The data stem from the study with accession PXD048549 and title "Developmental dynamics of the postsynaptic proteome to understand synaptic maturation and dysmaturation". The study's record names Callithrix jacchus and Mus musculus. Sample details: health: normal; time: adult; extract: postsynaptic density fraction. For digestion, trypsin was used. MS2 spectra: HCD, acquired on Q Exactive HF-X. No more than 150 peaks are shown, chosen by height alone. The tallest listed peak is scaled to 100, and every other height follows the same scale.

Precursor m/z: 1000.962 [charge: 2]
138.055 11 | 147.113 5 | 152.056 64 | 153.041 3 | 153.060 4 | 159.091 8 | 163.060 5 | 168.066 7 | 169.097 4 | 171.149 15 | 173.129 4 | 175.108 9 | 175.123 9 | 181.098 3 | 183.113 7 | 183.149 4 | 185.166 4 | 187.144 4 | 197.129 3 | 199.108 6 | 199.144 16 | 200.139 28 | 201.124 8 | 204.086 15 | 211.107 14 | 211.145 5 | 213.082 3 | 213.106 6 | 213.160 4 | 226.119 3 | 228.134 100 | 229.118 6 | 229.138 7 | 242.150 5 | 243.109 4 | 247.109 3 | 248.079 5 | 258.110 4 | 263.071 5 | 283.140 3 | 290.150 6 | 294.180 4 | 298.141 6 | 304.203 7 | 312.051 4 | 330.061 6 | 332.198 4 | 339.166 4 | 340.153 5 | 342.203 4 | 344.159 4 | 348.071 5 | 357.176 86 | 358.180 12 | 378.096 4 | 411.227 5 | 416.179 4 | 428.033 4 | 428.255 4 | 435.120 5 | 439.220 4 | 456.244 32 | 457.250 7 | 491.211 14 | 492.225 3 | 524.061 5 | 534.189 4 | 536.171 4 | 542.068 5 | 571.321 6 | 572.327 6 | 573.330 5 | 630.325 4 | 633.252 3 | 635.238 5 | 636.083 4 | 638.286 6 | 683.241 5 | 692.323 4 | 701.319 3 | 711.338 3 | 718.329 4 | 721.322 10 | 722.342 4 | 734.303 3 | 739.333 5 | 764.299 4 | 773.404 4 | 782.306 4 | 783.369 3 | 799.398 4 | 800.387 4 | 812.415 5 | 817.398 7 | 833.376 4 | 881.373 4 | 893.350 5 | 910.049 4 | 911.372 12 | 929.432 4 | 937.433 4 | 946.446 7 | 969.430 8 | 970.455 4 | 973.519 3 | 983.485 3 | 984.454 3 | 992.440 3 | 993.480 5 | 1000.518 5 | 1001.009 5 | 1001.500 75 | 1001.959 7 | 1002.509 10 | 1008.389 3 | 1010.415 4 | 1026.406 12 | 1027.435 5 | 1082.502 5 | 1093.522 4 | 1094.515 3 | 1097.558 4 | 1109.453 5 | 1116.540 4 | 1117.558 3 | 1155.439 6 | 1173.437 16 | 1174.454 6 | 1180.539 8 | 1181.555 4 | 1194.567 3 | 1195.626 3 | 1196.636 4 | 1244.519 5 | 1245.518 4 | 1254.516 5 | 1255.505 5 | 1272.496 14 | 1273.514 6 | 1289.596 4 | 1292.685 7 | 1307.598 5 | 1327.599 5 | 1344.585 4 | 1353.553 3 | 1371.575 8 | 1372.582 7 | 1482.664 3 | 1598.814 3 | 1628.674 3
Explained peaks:
ion	m/z
y2 +VG	175.108
b2 +NL	228.134
b3 +E	357.176
b4 +V	456.244
b8	946.446
b9 +F	1093.522
b10 +T	1194.567
b14	1628.674
b2-NH3	211.107
b3-H2O	339.166
b3-NH3	340.153
b4-NH3	439.220
b7-H2O	799.398
b7-NH3	800.387
a2	200.139
p-NH3 2+	992.440
internal LEV	342.203
internal DDM[Oxidation]	378.096
internal GDDM[Oxidation]	435.120
internal PTYE	491.211
internal PTYEFT	739.333
b2 M+1	229.138
b3 M+1	358.180
b4 M+1	457.250
ID: NLEVPTYEFTGDDM[Oxidation]VVVG [90%]
Mods: oxidation on M14 | Molecular formula: C88H133N19O32S | Theoretical neutral mass: 1999.9085 Da | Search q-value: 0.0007 | Measured neutral mass: 1999.909 Da | Cleavage: one end was not made by the enzyme